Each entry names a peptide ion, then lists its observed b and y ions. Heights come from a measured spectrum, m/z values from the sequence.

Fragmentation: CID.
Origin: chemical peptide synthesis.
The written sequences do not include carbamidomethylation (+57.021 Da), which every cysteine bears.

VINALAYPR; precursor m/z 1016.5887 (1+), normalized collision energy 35
327.203 320 b3
398.240 799 b4
435.235 453 y3
506.272 599 y4
511.324 386 b5
582.361 706 b6
619.356 426 y5
690.393 986 y6
745.424 999 b7
804.436 653 y7
842.477 160 b8
917.520 133 y8

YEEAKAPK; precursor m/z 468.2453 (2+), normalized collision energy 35
147.113 40 y1
244.166 110 y2
293.113 450 b2
311.148 10 b5++
315.203 140 y3
322.192 40 y6++
346.666 10 b6++
386.714 60 y7++
395.193 20 b7++
422.156 100 b3
443.298 100 y4
493.193 90 b4
514.335 240 y5
621.288 60 b5
643.377 999 y6
692.325 130 b6
772.420 140 y7
789.378 50 b7

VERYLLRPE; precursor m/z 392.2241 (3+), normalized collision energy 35
148.060 55 y1
201.111 55 y3++
229.118 44 b2
245.113 144 y2
257.653 55 y4++
274.645 33 b4++
314.195 44 y5++
331.187 166 b5++
385.219 33 b3
401.214 144 y3
465.780 166 b7++
473.777 366 y7++
514.298 788 y4
538.298 999 y8++
548.283 211 b4
627.382 33 y5
661.367 78 b5

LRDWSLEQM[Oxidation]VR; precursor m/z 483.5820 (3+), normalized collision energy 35
175.119 130 y1
211.115 10 y3++
270.192 20 b2
274.187 270 y2
275.144 170 y4++
329.669 100 b5++
339.666 300 y5++
385.219 10 b3
386.211 470 b6++
396.208 290 y6++
421.223 280 y3
439.724 50 y7++
450.732 749 b7++
514.762 210 b8++
549.281 999 y4
571.299 100 b4
588.279 340 b9++
637.814 220 b10++
658.331 330 b5
668.327 20 y10++
678.324 689 y5
771.415 300 b6
791.408 50 y6
900.457 70 b7

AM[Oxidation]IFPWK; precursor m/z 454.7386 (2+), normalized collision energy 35
147.113 20 y1
219.080 290 b2
332.164 220 b3
333.192 60 y2
419.220 170 y6++
430.245 340 y3
479.232 130 b4
576.285 30 b5
577.313 420 y4
690.397 999 y5
762.364 80 b6

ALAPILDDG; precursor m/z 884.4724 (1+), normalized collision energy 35
419.177 30 y4
466.302 80 b5
579.386 150 b6
629.314 999 y6
694.413 110 b7
700.351 270 y7
809.440 130 b8